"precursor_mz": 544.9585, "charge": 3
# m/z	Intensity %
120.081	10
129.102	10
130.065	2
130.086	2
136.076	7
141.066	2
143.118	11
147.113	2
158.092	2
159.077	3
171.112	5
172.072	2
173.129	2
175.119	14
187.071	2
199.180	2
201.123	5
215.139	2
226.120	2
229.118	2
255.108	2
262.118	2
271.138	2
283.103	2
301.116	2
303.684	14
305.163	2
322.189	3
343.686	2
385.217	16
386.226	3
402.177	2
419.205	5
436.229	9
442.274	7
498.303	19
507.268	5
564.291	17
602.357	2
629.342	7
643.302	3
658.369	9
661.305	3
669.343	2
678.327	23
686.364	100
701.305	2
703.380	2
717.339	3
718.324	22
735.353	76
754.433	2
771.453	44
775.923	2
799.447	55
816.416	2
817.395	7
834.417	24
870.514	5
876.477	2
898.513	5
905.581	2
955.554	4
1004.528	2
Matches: {"RLDIMGIVGNGANFR": 0.99}
Molecular formula: C70H117N23O20S | Calculated mass: 1631.8566 Da | Mass error: -1.8 ppm | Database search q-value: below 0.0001 | Source protein: Trk system potassium uptake protein TrkA (trkA, A0AAX1K2F9) | Position in protein: 42-56 | Order not fixed by the main ion series: R1-D3
Matched peaks: y1 = 175.12; y2 = 322.19; y3 = 436.23; y4 = 507.27; y5 = 564.29; y6 = 678.33; y7 = 735.35; y8 = 834.42; y10 = 1004.53; b3 = 385.22; b4 = 498.30; b5 = 629.34; b6 = 686.36; b6^2+ = 343.69; b7 = 799.45; b8 = 898.51; y1-17 = 158.09; y2-17 = 305.16; y3-17 = 419.21; y6-17 = 661.31; y7-17 = 718.32; y8-17 = 817.40; b6-17 = 669.34; a6 = 658.37; a7 = 771.45; int(GI-28) = 143.12; int(GI) = 171.11; int(GN) = 172.07; int(LD-28) = 201.12; int(LD) = 229.12; int(NF) = 262.12; int(VGN) = 271.14; imm. F = 120.08

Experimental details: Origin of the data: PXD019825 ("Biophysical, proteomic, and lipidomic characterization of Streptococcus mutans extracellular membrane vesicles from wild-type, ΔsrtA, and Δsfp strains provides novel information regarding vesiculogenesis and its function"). Source species: Streptococcus mutans serotype C. Recorded for this sample: material: cytoplasmic membrane; medium: Terleckyj defined medium; genotype: wild type. The peptides come from proteins digested with trypsin. The mass spectrometer was Q Exactive HF.